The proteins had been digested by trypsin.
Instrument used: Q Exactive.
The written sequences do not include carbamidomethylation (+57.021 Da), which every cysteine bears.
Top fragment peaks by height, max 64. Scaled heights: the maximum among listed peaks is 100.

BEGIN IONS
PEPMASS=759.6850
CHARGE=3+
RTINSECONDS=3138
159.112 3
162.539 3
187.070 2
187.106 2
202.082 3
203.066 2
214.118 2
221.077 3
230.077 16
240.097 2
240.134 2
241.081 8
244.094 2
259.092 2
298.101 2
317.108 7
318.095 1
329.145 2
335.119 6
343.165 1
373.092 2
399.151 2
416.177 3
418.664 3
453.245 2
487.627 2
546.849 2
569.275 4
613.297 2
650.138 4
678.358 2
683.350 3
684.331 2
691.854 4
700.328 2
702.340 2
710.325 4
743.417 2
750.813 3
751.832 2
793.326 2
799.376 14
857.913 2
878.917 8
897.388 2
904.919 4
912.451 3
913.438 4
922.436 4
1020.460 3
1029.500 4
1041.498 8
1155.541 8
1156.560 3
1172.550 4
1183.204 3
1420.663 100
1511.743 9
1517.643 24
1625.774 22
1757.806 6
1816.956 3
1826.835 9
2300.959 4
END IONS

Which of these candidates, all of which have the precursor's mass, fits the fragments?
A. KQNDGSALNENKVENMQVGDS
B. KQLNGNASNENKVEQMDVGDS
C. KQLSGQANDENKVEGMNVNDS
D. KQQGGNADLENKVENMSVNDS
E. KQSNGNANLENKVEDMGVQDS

Option: D; peptide: KQQGGNADLENKVENMSVNDS. Matching the b and y ions to the spectrum gives 1 for A, 2 for B, 3 for C, 13 for D and 2 for E.

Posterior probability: 99%
Fragment annotation: 221.077 [y2 +DS], 335.119 [y3 +N], 613.297 [b6], 684.331 [b7 +A], 799.376 [b8 +D], 912.451 [b9 +L], 1041.498 [b10 +E], 1155.541 [b11 +N], 691.854 [b13++ +KV], 1511.743 [b14 +E], 1625.774 [b15 +N], 878.917 [b16++ +M], 922.436 [b17++ +S], 203.066 [y2-H2O], 317.108 [y3-H2O], 318.095 [y3-NH3], 416.177 [y4-H2O], 240.134 [b2-NH3], 569.275 [b11-H2O++], 683.350 [b13-NH3++], 1826.835 [b17-NH3], 913.438 [b17-H2O++], 1020.460 [b19-NH3++], 329.145 [int(VND)]